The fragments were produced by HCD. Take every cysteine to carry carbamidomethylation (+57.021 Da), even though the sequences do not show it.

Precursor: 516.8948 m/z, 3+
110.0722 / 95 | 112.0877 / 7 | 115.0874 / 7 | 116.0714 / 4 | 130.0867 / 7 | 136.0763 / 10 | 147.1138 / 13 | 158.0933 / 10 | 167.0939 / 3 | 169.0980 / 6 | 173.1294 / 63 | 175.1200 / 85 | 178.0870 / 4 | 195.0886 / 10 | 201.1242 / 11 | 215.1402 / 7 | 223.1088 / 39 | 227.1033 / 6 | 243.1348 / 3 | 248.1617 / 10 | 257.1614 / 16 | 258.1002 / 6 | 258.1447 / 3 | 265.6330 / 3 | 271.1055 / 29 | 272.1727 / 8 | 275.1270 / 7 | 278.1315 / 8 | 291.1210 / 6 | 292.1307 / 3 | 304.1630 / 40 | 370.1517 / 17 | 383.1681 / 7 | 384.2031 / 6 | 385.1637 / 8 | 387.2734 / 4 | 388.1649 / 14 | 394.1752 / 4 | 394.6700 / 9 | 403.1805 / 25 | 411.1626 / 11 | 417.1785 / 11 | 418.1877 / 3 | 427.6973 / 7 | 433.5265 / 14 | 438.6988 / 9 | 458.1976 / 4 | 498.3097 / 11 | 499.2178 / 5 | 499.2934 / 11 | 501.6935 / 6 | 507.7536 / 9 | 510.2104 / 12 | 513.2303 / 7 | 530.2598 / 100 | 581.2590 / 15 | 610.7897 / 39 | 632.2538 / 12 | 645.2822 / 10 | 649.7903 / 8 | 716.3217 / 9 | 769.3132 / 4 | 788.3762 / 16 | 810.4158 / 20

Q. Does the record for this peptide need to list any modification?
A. Modifications to report: none.

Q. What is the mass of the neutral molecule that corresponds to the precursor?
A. 1547.663 Da = 3 × (m/z − 1.00728).

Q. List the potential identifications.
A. SYHHGNHADPEER
Confidence: firm, 99%

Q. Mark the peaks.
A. 110.0722: H immonium, 112.0877: R-NH3 immonium, 136.0763: Y immonium, 158.0933: y1-NH3, 167.0939: HG-CO internal, 175.1200: y1, 195.0886: HG internal, 223.1088: a2, 227.1033: PE internal, 265.6330: y4^2, 275.1270: HH internal, 304.1630: y2, 370.1517: b3-H2O, 388.1649: b3, 417.1785: b7^2, 418.1877: y7-H2O^2, 433.5265: y11^3, 501.6935: b9-NH3^2, 510.2104: b9^2, 513.2303: y4-NH3, 530.2598: y4, 581.2590: y10^2, 645.2822: y5, 649.7903: y11^2, 716.3217: y6